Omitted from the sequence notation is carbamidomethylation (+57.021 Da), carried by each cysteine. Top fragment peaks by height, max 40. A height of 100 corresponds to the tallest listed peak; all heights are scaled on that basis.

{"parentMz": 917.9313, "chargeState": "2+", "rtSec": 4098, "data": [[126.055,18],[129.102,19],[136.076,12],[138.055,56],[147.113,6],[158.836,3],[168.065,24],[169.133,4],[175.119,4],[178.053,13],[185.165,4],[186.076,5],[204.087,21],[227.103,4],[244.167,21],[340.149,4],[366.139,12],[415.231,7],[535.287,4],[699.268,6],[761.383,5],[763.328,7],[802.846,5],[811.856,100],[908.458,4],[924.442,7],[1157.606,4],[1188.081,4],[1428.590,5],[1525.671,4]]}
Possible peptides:
1. LVPPMEEDYPQ(deam)FGSPK [secure]
Molecular formula: C84H123N17O27S
Precursor mass error: -0.8 ppm
Intensity explained: 53%
Cleavages seen: 8 of 15
Source protein: Alpha-2-antiplasmin (SERPINF2, P08697)
Position in protein: 476-491
Organism: Homo sapiens
Order taken from the database: L1-V2, M5-D8, P10-Q11, F12-S14
Assigned peaks:
811.86  y14(2+)
244.17  y2
129.10  y1-H2O
136.08  immonium Y
924.44  y8
763.33  y13(2+)
699.27  PPMEED internal
147.11  y1
802.85  y14-H2O(2+)
761.38  y7
1428.59  y12
1525.67  y13
535.29  y5
227.10  PQ(deam) internal
185.17  a2

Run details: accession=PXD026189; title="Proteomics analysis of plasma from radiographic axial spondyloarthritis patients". Taxon: Homo sapiens. Experimental condition: material: depleted plasma; treatment: adalimumab; clinical group: axial spondyloarthritis, responder. Peptides were produced with trypsin as the protease. Run on Q Exactive HF.